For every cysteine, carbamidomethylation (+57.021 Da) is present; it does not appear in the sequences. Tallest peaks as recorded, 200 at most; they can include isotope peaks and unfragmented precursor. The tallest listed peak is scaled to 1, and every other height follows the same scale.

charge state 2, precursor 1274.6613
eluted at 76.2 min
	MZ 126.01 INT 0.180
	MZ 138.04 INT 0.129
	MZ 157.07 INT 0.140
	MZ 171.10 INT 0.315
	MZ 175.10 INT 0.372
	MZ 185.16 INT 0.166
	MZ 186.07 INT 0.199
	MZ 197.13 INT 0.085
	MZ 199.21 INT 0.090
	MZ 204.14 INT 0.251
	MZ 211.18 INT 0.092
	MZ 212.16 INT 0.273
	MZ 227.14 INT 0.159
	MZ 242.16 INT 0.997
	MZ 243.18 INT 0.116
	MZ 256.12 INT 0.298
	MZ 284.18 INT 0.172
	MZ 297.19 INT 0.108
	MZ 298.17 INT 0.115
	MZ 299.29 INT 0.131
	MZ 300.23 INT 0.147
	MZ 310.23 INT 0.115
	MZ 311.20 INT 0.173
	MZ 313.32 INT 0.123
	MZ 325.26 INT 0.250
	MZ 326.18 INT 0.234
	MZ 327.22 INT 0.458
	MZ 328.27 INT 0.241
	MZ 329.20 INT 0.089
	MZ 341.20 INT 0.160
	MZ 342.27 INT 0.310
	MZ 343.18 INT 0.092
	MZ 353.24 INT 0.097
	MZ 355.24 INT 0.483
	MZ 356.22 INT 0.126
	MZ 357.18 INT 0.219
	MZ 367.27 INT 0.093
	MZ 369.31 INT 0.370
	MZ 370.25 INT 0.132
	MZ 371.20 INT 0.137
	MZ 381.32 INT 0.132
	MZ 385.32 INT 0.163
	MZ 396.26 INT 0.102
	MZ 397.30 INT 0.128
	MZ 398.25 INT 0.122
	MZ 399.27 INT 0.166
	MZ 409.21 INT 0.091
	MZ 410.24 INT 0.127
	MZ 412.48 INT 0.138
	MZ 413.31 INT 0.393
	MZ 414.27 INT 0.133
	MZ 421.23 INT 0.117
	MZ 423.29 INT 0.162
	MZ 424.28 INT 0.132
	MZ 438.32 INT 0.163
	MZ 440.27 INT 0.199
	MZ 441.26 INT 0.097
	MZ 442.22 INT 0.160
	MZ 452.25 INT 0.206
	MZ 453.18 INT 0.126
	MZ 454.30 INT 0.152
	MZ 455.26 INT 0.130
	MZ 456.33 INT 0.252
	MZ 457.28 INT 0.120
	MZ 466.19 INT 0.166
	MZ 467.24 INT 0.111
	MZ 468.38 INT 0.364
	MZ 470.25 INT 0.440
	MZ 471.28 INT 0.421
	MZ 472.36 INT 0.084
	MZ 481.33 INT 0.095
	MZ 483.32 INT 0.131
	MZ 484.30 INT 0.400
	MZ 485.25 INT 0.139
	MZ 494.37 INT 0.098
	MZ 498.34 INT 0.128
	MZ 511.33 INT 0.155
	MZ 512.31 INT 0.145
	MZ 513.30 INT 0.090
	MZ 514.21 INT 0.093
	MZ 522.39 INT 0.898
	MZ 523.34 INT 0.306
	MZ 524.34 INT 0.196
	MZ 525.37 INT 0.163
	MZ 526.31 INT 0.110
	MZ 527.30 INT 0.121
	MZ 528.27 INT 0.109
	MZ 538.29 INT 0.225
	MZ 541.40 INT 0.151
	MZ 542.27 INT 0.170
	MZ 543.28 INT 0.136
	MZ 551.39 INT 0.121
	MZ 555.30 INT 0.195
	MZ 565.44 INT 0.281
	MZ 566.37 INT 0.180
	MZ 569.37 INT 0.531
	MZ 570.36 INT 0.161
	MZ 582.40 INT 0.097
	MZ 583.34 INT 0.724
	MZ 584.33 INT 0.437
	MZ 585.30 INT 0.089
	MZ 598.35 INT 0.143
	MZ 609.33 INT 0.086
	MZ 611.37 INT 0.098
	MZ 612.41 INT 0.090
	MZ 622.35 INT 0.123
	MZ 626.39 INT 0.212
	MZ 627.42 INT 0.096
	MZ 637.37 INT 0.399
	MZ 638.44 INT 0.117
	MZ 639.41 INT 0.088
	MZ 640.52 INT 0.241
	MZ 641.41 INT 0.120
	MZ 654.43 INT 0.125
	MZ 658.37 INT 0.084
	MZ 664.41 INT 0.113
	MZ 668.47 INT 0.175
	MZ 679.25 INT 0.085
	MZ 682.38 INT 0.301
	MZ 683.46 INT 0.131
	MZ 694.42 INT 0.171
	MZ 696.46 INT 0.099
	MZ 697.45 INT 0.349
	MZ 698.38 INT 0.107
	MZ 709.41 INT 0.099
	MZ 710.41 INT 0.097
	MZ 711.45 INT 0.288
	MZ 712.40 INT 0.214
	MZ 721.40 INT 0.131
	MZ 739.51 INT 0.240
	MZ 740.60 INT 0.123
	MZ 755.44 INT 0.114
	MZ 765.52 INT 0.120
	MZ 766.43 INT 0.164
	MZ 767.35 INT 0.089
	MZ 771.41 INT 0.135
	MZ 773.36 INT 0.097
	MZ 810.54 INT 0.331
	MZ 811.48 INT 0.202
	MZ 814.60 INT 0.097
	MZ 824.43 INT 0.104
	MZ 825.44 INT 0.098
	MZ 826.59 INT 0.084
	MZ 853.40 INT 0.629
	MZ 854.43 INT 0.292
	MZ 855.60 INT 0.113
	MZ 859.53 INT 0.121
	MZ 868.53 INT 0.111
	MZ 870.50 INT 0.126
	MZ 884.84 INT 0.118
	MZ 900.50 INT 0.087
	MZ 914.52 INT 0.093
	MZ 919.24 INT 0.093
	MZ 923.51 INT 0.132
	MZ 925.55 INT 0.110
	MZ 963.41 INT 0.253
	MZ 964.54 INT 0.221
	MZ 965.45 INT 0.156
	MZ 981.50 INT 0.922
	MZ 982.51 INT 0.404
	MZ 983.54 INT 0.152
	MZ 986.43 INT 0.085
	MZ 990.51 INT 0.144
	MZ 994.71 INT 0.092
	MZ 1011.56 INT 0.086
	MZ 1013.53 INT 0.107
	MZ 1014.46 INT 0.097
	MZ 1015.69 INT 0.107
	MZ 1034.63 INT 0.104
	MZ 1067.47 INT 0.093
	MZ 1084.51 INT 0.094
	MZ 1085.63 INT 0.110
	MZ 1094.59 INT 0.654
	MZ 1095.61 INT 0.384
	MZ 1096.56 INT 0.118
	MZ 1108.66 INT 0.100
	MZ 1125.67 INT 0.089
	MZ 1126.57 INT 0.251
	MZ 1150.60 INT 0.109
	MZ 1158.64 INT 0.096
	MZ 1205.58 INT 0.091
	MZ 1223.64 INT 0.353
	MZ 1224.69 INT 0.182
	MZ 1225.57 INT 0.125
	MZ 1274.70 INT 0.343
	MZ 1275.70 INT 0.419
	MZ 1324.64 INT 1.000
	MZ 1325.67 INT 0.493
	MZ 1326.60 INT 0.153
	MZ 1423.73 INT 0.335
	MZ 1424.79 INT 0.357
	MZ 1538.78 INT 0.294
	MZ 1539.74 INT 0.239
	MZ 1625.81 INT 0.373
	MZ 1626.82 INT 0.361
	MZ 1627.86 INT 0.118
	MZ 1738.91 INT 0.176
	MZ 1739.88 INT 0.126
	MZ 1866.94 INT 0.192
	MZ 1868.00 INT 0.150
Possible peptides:
1. VAALLDVGALSDVTEIQSEDTFVR (confidence 0.99)
Calculated monoisotopic mass: 2547.3068 Da
Precursor mass error: +0.5 ppm
Share of listed intensity explained: 40%
Cleavages seen: 21 of 23
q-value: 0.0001
Source protein: Electron transfer flavoprotein subunit alpha (A0A913Y7G2)
Organism: Exaiptasia diaphana
Precursor neutral mass: 2547.308 Da
Order taken from the database: V1-A2, F22-V23
Fragment annotation:
175.10,y1
421.23,y3
522.39,y4
637.37,y5
766.43,y6
853.40,y7
981.50,y8
1094.59,y9
1223.64,y10
1324.64,y11
1423.73,y12
1538.78,y13
1625.81,y14
1738.91,y15
1866.94,y17
171.10,b2
242.16,b3
355.24,b4
468.38,b5
583.34,b6
682.38,b7
739.51,b8
810.54,b9
923.51,b10
1125.67,b12
157.07,y1-H2O
1205.58,y10-H2O
565.44,b6-H2O
664.41,b7-H2O
721.40,b8-H2O
327.22,a4
654.43,a7
711.45,a8
356.22,b4 isotope
523.34,y4 isotope
638.44,y5 isotope
683.46,b7 isotope
740.60,b8 isotope
767.35,y6 isotope
811.48,b9 isotope
854.43,y7 isotope
982.51,y8 isotope
1095.61,y9 isotope
1424.79,y12 isotope
1539.74,y13 isotope
1626.82,y14 isotope
1739.88,y15 isotope
1868.00,y17 isotope

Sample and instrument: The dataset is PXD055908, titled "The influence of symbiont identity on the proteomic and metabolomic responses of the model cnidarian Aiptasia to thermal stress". The sample was prepared from Exaiptasia diaphana. Experimental condition: material: host tissue fraction (symbionts removed). Proteolytic enzyme: trypsin. Fragmentation was carried out by HCD, with Orbitrap Fusion Lumos as the instrument. Expect fragment mass errors of up to 0.5 m/z.